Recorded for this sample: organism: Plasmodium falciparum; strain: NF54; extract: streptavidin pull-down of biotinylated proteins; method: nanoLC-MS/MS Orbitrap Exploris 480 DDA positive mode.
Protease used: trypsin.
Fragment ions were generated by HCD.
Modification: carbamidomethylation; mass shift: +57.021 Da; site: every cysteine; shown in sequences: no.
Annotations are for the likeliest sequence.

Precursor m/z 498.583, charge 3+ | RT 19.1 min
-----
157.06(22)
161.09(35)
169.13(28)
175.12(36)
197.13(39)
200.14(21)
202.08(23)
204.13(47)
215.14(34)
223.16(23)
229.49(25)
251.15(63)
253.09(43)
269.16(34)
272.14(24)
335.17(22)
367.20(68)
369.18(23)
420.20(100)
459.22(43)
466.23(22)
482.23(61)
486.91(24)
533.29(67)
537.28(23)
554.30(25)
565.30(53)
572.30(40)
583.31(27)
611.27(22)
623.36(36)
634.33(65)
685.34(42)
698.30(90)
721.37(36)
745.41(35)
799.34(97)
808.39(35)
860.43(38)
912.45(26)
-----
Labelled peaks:
* 175.12 = y1
* 272.14 = y2-NH3
* 335.17 = b6-NH3(2+)
* 420.20 = y3
* 459.22 = b4
* 533.29 = y4
* 554.30 = b5-H2O
* 572.30 = b5
* 634.33 = y5
* 721.37 = y6
* 808.39 = y7
Hits: {"KENSINSSTLMNR": "99%"}
Formula: C59H104N20O23S
Share of listed intensity explained: 30%
Backbone bonds with an ion: 8 of 12
Residues the ladder does not order: K1-S4, M11-N12